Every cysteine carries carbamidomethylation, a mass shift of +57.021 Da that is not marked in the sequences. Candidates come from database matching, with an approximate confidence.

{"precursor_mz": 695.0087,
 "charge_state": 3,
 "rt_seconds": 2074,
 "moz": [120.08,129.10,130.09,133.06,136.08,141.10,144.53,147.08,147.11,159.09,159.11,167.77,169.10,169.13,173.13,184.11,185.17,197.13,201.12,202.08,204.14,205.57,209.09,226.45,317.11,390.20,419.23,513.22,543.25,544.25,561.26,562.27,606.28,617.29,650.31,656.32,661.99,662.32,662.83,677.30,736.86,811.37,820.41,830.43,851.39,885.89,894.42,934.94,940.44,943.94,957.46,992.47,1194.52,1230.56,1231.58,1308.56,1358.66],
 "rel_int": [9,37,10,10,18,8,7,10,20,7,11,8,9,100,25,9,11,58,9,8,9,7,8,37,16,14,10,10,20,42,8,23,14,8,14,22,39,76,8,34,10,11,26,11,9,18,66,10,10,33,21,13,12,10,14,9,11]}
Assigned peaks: 147.11 is y1 +K | 390.20 is y3 +NE | 606.28 is y5 +TD | 820.41 is y7 +TL | 957.46 is y8 +H | 1230.56 is y10 +SW | 1358.66 is y11 +Q | 894.42 is y15++ | 943.94 is y16++ +V | 992.47 is y17++ +P | 197.13 is b2 +VP | 129.10 is y1-H2O | 130.09 is y1-NH3 | 940.44 is y8-NH3 | 885.89 is y15-NH3++ | 934.94 is y16-H2O++ | 169.13 is a2 | 202.08 is SN internal | 317.11 is SND internal | 159.09 is immonium W
Shortlist:
1) VPVSNDIQSWHTLTDNEK, 99%
Modified residues: none; Molecular formula: C90H139N25O32; Error: +1.2 ppm; Matched intensity: 46%; Bonds covered: 10 of 17; Residues whose order the peaks leave open: S4-I7, S9-W10, T12-L13, T14-D15, N16-E17

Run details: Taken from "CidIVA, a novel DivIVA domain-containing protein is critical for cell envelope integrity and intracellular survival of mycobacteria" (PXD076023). Digestion of the proteins employed trypsin. How were the spectra acquired? On orbitrap, using HCD.